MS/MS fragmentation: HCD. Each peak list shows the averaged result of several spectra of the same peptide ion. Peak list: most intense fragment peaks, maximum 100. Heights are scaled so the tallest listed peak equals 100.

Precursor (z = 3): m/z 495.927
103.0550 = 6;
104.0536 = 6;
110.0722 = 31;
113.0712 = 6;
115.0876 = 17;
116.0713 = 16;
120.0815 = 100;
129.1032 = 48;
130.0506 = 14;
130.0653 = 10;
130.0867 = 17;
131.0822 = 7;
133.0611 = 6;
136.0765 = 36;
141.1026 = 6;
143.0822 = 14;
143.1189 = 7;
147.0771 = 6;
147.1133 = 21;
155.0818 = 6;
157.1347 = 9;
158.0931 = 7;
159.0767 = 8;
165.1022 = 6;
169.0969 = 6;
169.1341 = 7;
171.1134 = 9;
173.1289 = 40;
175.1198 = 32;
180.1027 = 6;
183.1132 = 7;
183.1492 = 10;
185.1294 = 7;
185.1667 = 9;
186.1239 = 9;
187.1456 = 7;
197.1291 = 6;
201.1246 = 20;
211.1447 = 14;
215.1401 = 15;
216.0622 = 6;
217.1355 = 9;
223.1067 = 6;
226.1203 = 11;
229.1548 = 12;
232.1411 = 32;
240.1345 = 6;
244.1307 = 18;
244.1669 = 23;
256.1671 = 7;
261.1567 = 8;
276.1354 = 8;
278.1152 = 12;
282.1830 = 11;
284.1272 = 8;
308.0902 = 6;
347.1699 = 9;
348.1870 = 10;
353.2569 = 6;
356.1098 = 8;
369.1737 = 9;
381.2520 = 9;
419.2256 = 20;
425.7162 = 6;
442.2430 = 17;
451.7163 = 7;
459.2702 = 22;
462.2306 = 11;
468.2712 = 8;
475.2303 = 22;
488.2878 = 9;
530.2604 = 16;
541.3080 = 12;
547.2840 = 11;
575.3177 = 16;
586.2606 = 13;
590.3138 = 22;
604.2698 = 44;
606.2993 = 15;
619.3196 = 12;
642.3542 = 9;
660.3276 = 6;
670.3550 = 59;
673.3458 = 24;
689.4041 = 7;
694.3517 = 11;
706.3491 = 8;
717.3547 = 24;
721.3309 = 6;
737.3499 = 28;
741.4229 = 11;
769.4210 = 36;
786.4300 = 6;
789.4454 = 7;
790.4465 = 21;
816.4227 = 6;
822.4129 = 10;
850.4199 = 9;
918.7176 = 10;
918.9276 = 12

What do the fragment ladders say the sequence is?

Since the precursor at m/z 495.927 has charge 3+, its neutral mass is 1484.759 Da.

y ladder from the C-terminus, baseline water + proton = 19.018:
y1 175.1198: +156.1020 = R
y2 232.1411: +57.0213 = G
y3 347.1699: +115.0288 = perhaps D
y4 475.2303: +128.0604 = Q
y5 604.2698: +129.0395 = E
y6 717.3547: +113.0849 = L/I
y7 816.4227: +99.0680 = V
How far from the last y ion to MH+? 669.34 = an open gap

With a proton (1.007) as the starting point, the b ladder from the N-terminus reads:
b(n) 442.2430: +441.2357 = an open gap
b(n) 541.3080: +99.0650 = V
b(n) 670.3550: +129.0470 = E
b(n) 769.4210: +99.0660 = V

Putting the steps together: [441.2357]VEVLEQ[115.0288]GR. This is not a full sequence. L = Leu or Ile.

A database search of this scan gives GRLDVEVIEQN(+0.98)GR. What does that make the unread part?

GRLD accounts for the 441.2357 gap (calc. 441.234).
N(+0.98) accounts for the 115.0288 gap (calc. 115.027).
Whole peptide: calculated 1484.758 Da, measured 1484.759.

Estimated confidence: 0.99
Marked peaks: 670.3550 b6 | 604.2698 y5 | 769.4210 b7 | 175.1198 y1 | 232.1411 y2 | 717.3547 y6 | 475.2303 y4 | 442.2430 b4 | 586.2606 y5-H2O | 541.3080 b5 | 741.4229 a7 | 347.1699 y3 | 642.3542 a6 | 158.0931 y1-NH3 | 816.4227 y7